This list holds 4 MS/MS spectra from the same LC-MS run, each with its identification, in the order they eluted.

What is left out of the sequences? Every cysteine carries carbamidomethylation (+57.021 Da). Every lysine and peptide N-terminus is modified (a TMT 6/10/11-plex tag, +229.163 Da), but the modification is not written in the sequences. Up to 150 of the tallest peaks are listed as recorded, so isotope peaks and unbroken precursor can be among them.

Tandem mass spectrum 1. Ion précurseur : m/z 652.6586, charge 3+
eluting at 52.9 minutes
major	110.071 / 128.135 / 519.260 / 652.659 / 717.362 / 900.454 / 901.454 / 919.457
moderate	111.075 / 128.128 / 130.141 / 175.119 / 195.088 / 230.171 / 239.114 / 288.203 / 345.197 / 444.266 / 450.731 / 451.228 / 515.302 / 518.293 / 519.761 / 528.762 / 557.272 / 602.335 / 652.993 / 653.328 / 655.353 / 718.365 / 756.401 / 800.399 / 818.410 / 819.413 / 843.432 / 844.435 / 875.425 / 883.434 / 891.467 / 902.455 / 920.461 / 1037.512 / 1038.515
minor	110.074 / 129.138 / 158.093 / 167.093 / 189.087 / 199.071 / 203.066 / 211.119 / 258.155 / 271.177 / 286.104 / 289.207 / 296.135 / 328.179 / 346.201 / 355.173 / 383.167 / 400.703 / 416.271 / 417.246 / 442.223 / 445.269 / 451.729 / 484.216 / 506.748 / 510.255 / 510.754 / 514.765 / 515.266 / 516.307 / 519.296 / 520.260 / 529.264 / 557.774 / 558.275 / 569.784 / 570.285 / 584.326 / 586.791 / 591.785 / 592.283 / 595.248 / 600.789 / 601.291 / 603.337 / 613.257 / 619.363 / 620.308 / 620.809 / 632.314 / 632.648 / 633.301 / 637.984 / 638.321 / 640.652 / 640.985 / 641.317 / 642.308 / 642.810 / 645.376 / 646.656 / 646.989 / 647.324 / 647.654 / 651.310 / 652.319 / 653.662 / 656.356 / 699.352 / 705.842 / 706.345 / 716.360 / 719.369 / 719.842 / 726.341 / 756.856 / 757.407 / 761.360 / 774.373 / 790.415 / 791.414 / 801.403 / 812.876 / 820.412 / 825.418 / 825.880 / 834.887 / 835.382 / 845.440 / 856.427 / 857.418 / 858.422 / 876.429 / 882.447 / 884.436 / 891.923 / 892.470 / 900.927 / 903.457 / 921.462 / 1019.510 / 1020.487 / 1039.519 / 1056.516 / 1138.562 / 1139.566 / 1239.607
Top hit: DVASDTTHGSTHTELR
Match confidence: 0.99
Precursor neutral mass: 1954.954 Da
Peak labels: imm(H) (110.07) | y8 (900.45) | y8 M+1 (901.45) | b5 (717.36) | tag reporter (128.14) | y9++ (519.26) | b7 (919.46) | p+++ (652.66) | tag reporter (130.14) | y2 (288.20) | p+++ M+1 (652.99) | b6 (818.41) | y1 (175.12) | y7 (843.43) | y9 (1037.51) | b3 (515.30) | y9++ M+1 (519.76) | b5 M+1 (718.37) | y8 M+2 (902.46) | y5 (655.35) | p+++ M+2 (653.33) | b1 (345.20) | b2 (444.27) | b7 M+1 (920.46) | y6 (756.40) | tag reporter (128.13) | b4 (602.34) | y4 (518.29) | y9 M+1 (1038.52) | a7 (891.47) | b6-H2O (800.40) | internal HG (195.09) | b9++ (557.27) | y8++ (450.73) | y7 M+1 (844.44) | b6 M+1 (819.41) | y8-NH3 (883.43) | y8++ M+1 (451.23) | cleaved tag (230.17) | internal TH (239.11) | b8++ (528.76) | imm(H) M+1 (111.08) | p-H2O+++ M+1 (646.99) | y8-H2O (882.45) | p-H2O+++ (646.66) | y9++ M+2 (520.26) | b11-H2O++ (642.31) | y9-H2O++ (510.26) | b10++ (600.79) | y3 (417.25) | y5 M+1 (656.36) | b14++ (834.89) | y10 (1138.56) | a2 (416.27) | b3 M+1 (516.31) | y6 M+1 (757.41) | y9-H2O++ M+1 (510.75) | b6-H2O M+1 (801.40) | a7 M+1 (892.47) | internal HG-CO (167.09) | a6 (790.42) | y5-NH3 (638.32) | y11++ (620.31) | y11++ M+1 (620.81) | y10++ (569.78) | internal TH-CO (211.12) | b9++ M+1 (557.77) | y2-NH3 (271.18) | y2 M+1 (289.21) | internal THGS (383.17) | p-H2O+++ M+2 (647.32) | b8++ M+1 (529.26) | y1-NH3 (158.09) | b12++ (719.84) | tag reporter (129.14) | b2 M+1 (445.27) | y8-NH3 M+1 (884.44) | b10++ M+1 (601.29) | b14++ M+1 (835.38) | y4 M+1 (519.30) | b10-H2O++ (591.79) | b4 M+1 (603.34) | y10++ M+1 (570.29) | y5++ (328.18) | b11-H2O++ M+1 (642.81) | b7 M+2 (921.46) | y8++ M+2 (451.73) | y9-NH3 (1020.49) | b5 M+2 (719.37) | b4-H2O (584.33) | p+++ M+3 (653.66) | b14-H2O++ (825.88) | y9 M+2 (1039.52) | y10 M+1 (1139.57) | y11 (1239.61) | b10-H2O++ M+1 (592.28) | b13-H2O++ (761.36) | b1 M+1 (346.20) | b6 M+2 (820.41) | p-H2O+++ M+3 (647.65) | y7-H2O (825.42) | b9++ M+2 (558.28) | y14++ (756.86) | internal SD (203.07) | y8 M+3 (903.46) | y7 M+2 (845.44) | internal THG (296.14) | a6 M+1 (791.41) | b5-H2O (699.35) | y9-H2O (1019.51) | internal ST (189.09) | b8 (1056.52)

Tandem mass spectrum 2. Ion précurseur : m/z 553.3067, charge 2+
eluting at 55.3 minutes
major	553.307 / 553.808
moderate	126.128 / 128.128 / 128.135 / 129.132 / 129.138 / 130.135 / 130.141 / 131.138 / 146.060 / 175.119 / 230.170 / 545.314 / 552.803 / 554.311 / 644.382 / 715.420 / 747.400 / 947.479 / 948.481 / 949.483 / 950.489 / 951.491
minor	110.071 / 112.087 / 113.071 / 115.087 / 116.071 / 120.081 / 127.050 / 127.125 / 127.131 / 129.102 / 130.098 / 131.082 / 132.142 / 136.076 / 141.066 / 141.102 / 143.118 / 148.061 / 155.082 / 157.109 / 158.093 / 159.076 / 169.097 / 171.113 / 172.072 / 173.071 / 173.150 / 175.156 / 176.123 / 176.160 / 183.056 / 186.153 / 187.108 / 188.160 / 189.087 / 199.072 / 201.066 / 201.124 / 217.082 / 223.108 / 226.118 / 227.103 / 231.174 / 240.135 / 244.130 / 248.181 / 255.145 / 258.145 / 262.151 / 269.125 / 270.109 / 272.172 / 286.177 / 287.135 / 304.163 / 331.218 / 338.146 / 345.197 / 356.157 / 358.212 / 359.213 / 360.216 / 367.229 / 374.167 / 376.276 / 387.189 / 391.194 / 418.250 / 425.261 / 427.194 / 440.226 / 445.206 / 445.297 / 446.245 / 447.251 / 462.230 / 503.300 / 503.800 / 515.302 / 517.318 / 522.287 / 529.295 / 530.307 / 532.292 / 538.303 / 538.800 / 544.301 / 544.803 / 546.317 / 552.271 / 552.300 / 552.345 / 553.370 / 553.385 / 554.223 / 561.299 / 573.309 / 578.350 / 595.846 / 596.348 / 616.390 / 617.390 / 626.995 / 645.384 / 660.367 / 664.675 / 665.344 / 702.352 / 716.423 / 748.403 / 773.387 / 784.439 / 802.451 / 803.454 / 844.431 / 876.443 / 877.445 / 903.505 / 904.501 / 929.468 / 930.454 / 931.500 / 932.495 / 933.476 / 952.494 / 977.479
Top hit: ESVVASER
Match confidence: 0.99
Precursor neutral mass: 1104.599 Da
Peak labels: p++ (553.31) | p++ M+1 (553.81) | tag reporter (129.13) | tag reporter (131.14) | tag reporter (128.13) | y1 (175.12) | tag reporter (128.14) | tag reporter (130.14) | tag reporter (130.14) | tag reporter (126.13) | b3 (545.31) | cleaved tag (230.17) | b4 (644.38) | p++ M+2 (554.31) | b5 (715.42) | tag reporter (129.14) | y7 (747.40) | tag reporter (127.13) | imm(R-NH3) (112.09) | b1 (359.21) | tag reporter (127.13) | p-H2O++ (544.30) | y1-NH3 (158.09) | b2 (446.25) | b6 (802.45) | internal SE (217.08) | a1 (331.22) | y3-NH3 (374.17) | b4 M+1 (645.38) | b5 M+1 (716.42) | a3 (517.32) | b7 (931.50) | y7 M+1 (748.40) | p-H2O++ M+1 (544.80) | y5 (561.30) | y2-NH3 (287.14) | b3 M+1 (546.32) | y6 (660.37) | y4 (462.23) | b7 M+1 (932.50) | b6-H2O (784.44) | y1 M+1 (176.12) | y4-NH3 (445.21) | internal SE-CO (189.09) | b6 M+1 (803.45) | y3 (391.19) | y2 (304.16) | internal AS (159.08) | a7 (903.51) | internal SV (187.11) | internal VA-CO (143.12) | a2 (418.25) | y1-H2O (157.11) | internal VA (171.11) | y4-NH3++ (223.11) | a4 (616.39) | internal AS-H2O (141.07) | internal VAS-H2O (240.14) | internal SVV (286.18) | tag reporter M+1 (132.14) | internal SE-H2O (199.07) | b1 M+1 (360.22) | a7 M+1 (904.50) | internal SV-H2O (169.10) | cleaved tag M+1 (231.17) | b2 M+1 (447.25) | internal VASE (387.19) | internal VAS (258.15) | internal AS-CO (131.08)

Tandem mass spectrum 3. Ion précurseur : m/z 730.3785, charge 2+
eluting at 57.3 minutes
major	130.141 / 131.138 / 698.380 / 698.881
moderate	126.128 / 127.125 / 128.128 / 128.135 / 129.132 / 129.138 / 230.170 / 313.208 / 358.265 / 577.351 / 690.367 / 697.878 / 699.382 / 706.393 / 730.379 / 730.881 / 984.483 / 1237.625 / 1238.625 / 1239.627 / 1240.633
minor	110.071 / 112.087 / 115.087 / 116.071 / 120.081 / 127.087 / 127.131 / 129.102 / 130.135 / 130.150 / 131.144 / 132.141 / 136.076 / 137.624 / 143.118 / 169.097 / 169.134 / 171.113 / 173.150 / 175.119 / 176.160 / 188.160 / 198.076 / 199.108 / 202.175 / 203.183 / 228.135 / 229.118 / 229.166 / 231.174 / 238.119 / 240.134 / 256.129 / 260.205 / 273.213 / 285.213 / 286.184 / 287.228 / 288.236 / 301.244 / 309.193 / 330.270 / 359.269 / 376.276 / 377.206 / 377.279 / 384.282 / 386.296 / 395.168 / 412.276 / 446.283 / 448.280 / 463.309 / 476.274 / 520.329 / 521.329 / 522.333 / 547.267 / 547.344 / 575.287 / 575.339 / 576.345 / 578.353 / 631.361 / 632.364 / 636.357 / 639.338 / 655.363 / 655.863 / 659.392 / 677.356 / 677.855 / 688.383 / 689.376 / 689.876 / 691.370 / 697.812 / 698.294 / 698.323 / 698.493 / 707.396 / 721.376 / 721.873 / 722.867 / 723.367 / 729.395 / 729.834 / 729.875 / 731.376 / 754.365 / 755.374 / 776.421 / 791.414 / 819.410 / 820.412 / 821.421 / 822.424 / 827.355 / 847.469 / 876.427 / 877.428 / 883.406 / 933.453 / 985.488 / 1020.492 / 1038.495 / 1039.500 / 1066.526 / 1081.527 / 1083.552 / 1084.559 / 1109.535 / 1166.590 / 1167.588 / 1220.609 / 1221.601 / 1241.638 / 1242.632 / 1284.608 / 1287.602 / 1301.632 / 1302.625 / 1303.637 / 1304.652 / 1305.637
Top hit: M(ox)VYDEGGSK
Match confidence: 0.99
Precursor neutral mass: 1458.742 Da
Peak labels: p-CH4SO++ (698.38) | tag reporter (130.14) | p-CH4SO++ M+1 (698.88) | tag reporter (131.14) | tag reporter (129.14) | cleaved tag (230.17) | p++ (730.38) | tag reporter (128.14) | p++ M+1 (730.88) | y1-H2O (358.27) | tag reporter (128.13) | tag reporter (126.13) | tag reporter (129.13) | p-CH4SO++ M+2 (699.38) | y5 (706.39) | b4-CH4SO (690.37) | tag reporter (127.13) | y4 (577.35) | y7 (984.48) | y1 (376.28) | b2-CH4SO (412.28) | b1 (377.21) | y8 (1083.55) | tag reporter (130.14) | y6 (821.42) | b6-CH4SO (876.43) | p++ M+2 (731.38) | b4-CH4SO M+1 (691.37) | y7 M+1 (985.49) | y5 M+1 (707.40) | b5-CH4SO (819.41) | y3 (520.33) | b3-CH4SO (575.34) | y6 M+1 (822.42) | tag reporter (131.14) | y8 M+1 (1084.56) | y2 (463.31) | b2 (476.27) | imm(Y) (136.08) | y5-H2O (688.38) | b5-CH4SO M+1 (820.41) | b4 (754.37) | y1-H2O M+1 (359.27) | tag reporter (127.13) | a2 (448.28) | cleaved tag M+1 (231.17) | y4 M+1 (578.35) | tag reporter M+1 (132.14) | b6-CH4SO M+1 (877.43) | b7-CH4SO (933.45) | b8-CH4SO (1020.49) | p-H2O++ (721.38) | b3-CH4SO M+1 (576.35) | b5 (883.41) | y1 M+1 (377.28) | b3 (639.34) | y2-NH3 (446.28) | y8-NH3 (1066.53) | b4 M+1 (755.37) | p-H2O++ M+1 (721.87)

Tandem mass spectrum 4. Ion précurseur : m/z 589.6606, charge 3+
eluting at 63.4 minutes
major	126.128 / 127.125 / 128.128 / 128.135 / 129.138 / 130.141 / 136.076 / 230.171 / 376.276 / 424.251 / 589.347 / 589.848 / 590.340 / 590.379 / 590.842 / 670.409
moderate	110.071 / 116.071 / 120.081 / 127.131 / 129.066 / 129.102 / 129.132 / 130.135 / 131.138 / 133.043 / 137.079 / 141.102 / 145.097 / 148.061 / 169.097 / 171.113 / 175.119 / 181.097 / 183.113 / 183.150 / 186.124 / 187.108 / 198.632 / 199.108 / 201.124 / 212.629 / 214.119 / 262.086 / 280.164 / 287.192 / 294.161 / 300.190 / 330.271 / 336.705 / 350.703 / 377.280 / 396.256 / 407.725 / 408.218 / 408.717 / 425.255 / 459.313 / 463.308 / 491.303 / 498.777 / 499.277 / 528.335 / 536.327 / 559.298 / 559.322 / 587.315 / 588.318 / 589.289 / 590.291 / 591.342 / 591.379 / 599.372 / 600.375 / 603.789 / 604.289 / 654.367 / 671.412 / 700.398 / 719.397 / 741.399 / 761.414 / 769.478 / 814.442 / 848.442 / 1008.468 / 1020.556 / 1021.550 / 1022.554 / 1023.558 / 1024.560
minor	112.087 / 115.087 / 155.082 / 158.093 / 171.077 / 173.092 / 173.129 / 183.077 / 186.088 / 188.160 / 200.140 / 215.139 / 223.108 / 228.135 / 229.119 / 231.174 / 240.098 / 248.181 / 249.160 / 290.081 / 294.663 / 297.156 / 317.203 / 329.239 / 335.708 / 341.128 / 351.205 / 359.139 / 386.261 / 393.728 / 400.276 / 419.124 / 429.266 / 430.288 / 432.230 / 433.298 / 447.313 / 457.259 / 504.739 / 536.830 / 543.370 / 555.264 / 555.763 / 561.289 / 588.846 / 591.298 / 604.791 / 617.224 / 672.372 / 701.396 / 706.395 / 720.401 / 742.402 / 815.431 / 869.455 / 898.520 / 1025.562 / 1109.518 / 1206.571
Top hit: VAQAAVEQSYDK
Match confidence: 0.99
Precursor neutral mass: 1765.960 Da
Peak labels: imm(Y) (136.08) | tag reporter (128.14) | tag reporter (130.14) | cleaved tag (230.17) | tag reporter (128.13) | tag reporter (129.14) | y1 (376.28) | tag reporter (126.13) | tag reporter (127.13) | b5 (670.41) | tag reporter (131.14) | tag reporter (129.13) | b4 (599.37) | y2 (491.30) | y4 (741.40) | tag reporter (130.14) | b3 (528.34) | y3 (654.37) | b5 M+1 (671.41) | b6 (769.48) | imm(Y) M+1 (137.08) | tag reporter (127.13) | y1 M+1 (377.28) | b4 M+1 (600.38) | b7 (898.52) | cleaved tag M+1 (231.17) | y4 M+1 (742.40) | b2 (400.28) | y5 (869.46) | b1 (329.24)

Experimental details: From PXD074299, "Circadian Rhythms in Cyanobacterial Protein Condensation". The biological source of the sample is Synechococcus elongatus PCC 7942 = FACHB-805. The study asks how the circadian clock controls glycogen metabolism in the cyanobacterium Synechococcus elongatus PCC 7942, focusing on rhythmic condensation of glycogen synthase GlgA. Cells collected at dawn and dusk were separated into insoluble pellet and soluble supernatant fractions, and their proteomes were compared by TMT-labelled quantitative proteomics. Sample conditions: strain: PCC 7942; time: dawn; extract: insoluble pellet fraction. The enzyme used for digestion was trypsin. Which instrument and fragmentation? Orbitrap Fusion Lumos and HCD.